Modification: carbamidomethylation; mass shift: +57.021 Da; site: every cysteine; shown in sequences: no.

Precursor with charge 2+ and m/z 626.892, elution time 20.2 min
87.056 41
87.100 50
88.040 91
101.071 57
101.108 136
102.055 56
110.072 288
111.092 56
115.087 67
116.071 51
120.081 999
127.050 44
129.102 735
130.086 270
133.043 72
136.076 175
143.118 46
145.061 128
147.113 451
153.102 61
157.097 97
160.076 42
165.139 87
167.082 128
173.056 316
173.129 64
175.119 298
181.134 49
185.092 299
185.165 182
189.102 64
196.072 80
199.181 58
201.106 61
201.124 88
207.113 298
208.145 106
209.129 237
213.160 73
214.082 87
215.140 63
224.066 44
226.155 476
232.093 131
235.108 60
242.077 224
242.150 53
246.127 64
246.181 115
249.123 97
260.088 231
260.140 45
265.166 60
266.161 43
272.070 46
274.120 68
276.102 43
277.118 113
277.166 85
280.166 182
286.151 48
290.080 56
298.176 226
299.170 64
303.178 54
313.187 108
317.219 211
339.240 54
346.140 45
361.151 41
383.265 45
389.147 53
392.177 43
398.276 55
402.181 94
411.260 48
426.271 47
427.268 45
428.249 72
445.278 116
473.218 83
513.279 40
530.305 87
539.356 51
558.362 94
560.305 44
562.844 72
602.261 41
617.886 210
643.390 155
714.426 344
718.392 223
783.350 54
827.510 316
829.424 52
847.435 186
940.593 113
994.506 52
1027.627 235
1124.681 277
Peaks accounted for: 175.119 (y1+ +R); 303.178 (y2+ +Q); 530.305 (y4+ +NI); 643.390 (y5+ +L); 714.426 (y6+ +A); 827.510 (y7+ +L); 940.593 (y8+ +I); 1027.627 (y9+ +S); 1124.681 (y10+ +P); 562.844 (y10++); 226.155 (b2+ +KP); 313.187 (b3+ +S); 426.271 (b4+ +I); 539.356 (b5+ +L); 286.151 (y2-NH3+); 513.279 (y4-NH3+); 208.145 (b2-H2O+); 209.129 (b2-NH3+); 101.108 (a1+); 398.276 (a4+); 617.886 (p-H2O++); 280.166 (internal PSI-H2O); 298.176 (internal PSI); 299.170 (internal ALN); 411.260 (internal PSIL); 87.056 (N immonium); 101.071 (Q immonium)
Rank 1: KPSILALNIQR [99%]
Mods: none
Molecular formula: C56H101N17O15
Monoisotopic mass: 1251.7663 Da
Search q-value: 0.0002
Probably mixed in: DGSFECIQAVK, 2+, precursor 627.30. Ions: 147.113 (y1+); 173.056 (b2+); 246.181 (y2+); 260.088 (b3+); 317.219 (y3+); 445.278 (y4+); 558.362 (y5+); 718.392 (y6+); 847.435 (y7+); 994.506 (y8+)

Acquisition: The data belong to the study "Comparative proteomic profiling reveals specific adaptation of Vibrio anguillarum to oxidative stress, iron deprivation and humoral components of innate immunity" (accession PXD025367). Sample from Vibrio anguillarum. The digest was prepared with trypsin. The spectra come from Q Exactive, and fragmentation was by HCD.